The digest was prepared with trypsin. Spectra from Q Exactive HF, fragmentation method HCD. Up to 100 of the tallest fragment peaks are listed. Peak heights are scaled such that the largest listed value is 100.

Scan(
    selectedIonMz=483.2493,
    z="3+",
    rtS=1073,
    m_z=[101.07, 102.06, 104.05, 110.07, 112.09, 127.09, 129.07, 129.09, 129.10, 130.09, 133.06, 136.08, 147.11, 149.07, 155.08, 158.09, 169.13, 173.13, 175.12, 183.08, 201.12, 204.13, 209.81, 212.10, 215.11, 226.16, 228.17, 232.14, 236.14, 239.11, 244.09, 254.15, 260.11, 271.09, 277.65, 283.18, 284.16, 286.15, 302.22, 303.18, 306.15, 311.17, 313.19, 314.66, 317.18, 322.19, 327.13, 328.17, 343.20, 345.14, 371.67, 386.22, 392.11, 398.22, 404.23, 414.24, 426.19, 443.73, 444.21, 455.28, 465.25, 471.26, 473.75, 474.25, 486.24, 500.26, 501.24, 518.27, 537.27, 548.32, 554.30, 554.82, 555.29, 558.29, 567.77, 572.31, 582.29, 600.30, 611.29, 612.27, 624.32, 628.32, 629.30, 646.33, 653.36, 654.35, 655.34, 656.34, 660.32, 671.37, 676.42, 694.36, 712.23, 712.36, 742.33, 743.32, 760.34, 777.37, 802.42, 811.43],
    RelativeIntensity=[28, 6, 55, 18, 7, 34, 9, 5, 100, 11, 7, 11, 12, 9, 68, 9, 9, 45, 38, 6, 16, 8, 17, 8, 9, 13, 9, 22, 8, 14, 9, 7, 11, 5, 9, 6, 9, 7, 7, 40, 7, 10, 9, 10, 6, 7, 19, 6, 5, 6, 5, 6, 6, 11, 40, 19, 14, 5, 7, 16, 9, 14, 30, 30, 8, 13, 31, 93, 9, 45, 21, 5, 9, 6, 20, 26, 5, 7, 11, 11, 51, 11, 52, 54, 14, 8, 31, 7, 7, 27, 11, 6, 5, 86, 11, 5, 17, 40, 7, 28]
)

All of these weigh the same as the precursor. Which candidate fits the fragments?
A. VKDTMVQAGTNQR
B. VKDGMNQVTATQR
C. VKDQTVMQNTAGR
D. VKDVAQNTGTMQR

(C)
The number of matched b and y ions is 7 for A, 5 for B, 13 for C and 4 for D.

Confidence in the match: 0.98
Explained peaks:
y1	175.12
y2	232.14
y3	303.18
y4	404.23
y5	518.27
y6	646.33
y7	777.37
b2	228.17
b3	343.20
b4	471.26
b5	572.31
b6	671.37
b7	802.42
y1-NH3	158.09
y2-NH3	215.11
y3-NH3	286.15
y4-H2O	386.22
y5-H2O	500.26
y5-NH3	501.24
y6-H2O	628.32
y6-NH3	629.30
y6-H2O^2	314.66
y7-NH3	760.34
b5-H2O	554.30
b5-H2O^2	277.65
b6-H2O	653.36
b6-NH3	654.35
DQT-H2O internal	327.13
DQT internal	345.14
DQTV internal	444.21
imm Q	101.07
imm M	104.05
imm R-NH3	112.09